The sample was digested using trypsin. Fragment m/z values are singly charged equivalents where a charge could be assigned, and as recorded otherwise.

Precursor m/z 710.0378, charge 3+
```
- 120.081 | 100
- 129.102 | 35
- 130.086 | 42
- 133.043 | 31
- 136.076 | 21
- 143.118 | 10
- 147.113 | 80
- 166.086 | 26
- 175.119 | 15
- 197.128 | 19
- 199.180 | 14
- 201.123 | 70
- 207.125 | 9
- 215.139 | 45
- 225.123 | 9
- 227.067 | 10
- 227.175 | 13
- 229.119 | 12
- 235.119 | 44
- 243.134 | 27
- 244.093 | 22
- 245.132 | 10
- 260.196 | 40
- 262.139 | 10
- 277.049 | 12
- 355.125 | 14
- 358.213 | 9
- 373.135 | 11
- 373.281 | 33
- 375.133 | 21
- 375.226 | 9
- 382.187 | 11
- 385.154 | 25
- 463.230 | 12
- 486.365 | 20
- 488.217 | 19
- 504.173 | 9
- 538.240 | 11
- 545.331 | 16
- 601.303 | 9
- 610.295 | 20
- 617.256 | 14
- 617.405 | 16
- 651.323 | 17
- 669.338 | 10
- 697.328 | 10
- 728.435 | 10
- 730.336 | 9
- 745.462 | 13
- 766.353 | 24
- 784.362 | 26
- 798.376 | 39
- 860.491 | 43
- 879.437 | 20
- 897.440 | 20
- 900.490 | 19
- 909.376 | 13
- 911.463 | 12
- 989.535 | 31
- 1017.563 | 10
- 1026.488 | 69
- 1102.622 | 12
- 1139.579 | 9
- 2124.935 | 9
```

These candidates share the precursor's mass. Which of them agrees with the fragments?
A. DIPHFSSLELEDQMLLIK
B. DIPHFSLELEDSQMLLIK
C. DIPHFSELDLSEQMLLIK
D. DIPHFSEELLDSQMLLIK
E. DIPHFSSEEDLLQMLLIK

Selected: A, DIPHFSSLELEDQMLLIK.

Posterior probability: 99%
Fragment ions: 120.081 [F immonium] | 129.102 [y1-H2O] | 130.086 [y1-NH3] | 147.113 [y1] | 199.180 [internal LL-CO] | 201.123 [a2] | 207.125 [internal PH-CO] | 215.139 [internal LE-CO] | 225.123 [internal LE-H2O] | 227.175 [internal LL] | 229.119 [b2] | 235.119 [internal PH] | 243.134 [internal LE] | 244.093 [internal DQ] | 245.132 [internal ML] | 260.196 [y2] | 355.125 [internal EDQ-H2O] | 358.213 [internal MLL] | 373.135 [internal EDQ] | 373.281 [y3] | 375.133 [internal DQM] | 382.187 [internal PHF] | 463.230 [b4] | 486.365 [y4] | 488.217 [internal DQML] | 504.173 [internal EDQM] | 610.295 [b5] | 617.405 [y5] | 669.338 [a6] | 697.328 [b6] | 728.435 [y6-NH3] | 745.462 [y6] | 766.353 [b7-H2O] | 784.362 [b7] | 860.491 [y7] | 879.437 [b8-H2O] | 897.440 [b8] | 989.535 [y8] | 1026.488 [b9] | 1102.622 [y9] | 1139.579 [b10]